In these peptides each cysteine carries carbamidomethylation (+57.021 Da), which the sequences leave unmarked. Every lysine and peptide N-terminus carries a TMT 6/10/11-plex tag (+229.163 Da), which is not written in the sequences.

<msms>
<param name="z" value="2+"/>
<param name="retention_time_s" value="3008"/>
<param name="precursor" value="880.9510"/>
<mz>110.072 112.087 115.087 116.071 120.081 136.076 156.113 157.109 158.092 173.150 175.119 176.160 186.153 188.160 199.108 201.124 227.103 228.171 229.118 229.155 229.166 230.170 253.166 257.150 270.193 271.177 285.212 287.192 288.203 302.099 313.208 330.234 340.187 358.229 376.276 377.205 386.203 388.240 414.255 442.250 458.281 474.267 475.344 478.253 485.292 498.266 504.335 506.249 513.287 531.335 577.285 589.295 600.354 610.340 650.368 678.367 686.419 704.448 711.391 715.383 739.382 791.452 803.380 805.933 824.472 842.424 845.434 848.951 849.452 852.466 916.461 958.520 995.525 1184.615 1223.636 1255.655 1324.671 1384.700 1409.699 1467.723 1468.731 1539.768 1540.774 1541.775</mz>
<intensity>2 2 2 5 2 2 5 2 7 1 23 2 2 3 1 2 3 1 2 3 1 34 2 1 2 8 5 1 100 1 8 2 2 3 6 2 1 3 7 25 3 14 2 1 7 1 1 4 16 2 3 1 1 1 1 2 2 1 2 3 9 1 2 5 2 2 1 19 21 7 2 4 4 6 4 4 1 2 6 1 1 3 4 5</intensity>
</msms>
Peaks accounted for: 175.119 y1 | 288.203 y2 | 474.267 y4 | 589.295 y5 | 845.434 y7 | 958.520 y8 | 1184.615 y10 | 1255.655 y11 | 1384.700 y12 | 377.205 b1 | 506.249 b2 | 577.285 b3 | 803.380 b5 | 916.461 b6 | 157.109 y1-H2O | 158.092 y1-NH3 | 270.193 y2-H2O | 271.177 y2-NH3 | 386.203 y3-NH3 | 442.250 b2-CH4SO | 513.287 b3-CH4SO | 610.340 b4-CH4SO | 739.382 b5-CH4SO | 852.466 b6-CH4SO | 995.525 b7-CH4SO | 1223.636 b9-CH4SO | 1409.699 b11-CH4SO | 478.253 a2 | 848.951 p-CH4SO++ | 302.099 int. DAD | 340.187 int. PEI | 112.087 imm R-NH3 | 230.170 tag ion | 849.452 p-CH4SO++ isotope
Interpretation: M[Oxidation]EAPEIE[Methyl]LDADLR
Estimated confidence: 85%
Lower-ranked matches: none found
Modifications: oxidation on M1 and methylation on E7; Formula: C72[13C]4H126N17[15N]O27S; Monoisotopic mass: 1759.8865 Da; Matched intensity: 72%; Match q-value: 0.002; Measured neutral mass: 1759.887 Da; Residues whose order the peaks leave open: P4-E5, E7-L8, A10-D11

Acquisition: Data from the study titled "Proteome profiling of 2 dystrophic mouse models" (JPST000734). Derived from Mus musculus. Recorded for this sample: strain: C57BL/6 background; material: tibialis anterior muscle; health: mixed: healthy and Duchenne muscular dystrophy models; multiplexed genotypes: wild type, mdx, mdx52 (3 mice each); fraction: IEF fraction 09. Cleavage enzyme: trypsin. Spectra were recorded on Q Exactive using HCD fragmentation.